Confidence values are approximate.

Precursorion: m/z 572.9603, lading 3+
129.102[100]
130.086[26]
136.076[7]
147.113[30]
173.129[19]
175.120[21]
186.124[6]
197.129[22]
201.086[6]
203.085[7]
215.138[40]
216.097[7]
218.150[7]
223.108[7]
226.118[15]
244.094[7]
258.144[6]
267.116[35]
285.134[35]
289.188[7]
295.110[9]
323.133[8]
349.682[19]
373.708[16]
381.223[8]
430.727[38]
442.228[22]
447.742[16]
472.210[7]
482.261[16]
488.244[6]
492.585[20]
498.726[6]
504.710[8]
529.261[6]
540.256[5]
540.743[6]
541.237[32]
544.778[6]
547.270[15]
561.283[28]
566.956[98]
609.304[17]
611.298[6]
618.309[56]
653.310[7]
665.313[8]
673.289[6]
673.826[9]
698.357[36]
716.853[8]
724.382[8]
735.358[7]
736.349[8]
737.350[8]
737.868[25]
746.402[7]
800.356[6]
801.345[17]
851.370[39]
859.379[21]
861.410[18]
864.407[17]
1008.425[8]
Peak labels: y1-H2O at 129.102 | y1-NH3 at 130.086 | y1 at 147.113 | a2 at 215.138 | y2 at 218.150 | y3 at 289.188 | y7^2 at 373.708 | y8^2 at 430.727 | b4-H2O at 482.261 | y9^2 at 488.244 | y5-H2O at 529.261 | y10^2 at 544.778 | y5 at 547.270 | precursor-H2O^3 at 566.956 | y11^2 at 609.304 | b5-H2O at 611.298 | y6 at 618.309 | y12-NH3^2 at 665.313 | y12^2 at 673.826 | b6-H2O at 724.382 | y13^2 at 737.868 | y7 at 746.402
Possible identities: {"EIKEEIDNKAEEAAK": "confident"}
Modified residues: none | Molecular formula: C72H121N19O29 | Monoisotopic mass: 1715.8578 Da | Share of listed intensity explained: 48% | Cleavages seen: 12 of 14 | Neutral mass: 1715.859 Da | Order not shown by the fragments: E1-I2

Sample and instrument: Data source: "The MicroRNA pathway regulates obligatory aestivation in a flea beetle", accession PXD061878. Biological source: Psylliodes chrysocephalus. Sample details: material: whole body, adult females (pool of 4). Digestion enzyme: trypsin. Spectra were acquired by HCD fragmentation; the instrument was Q Exactive.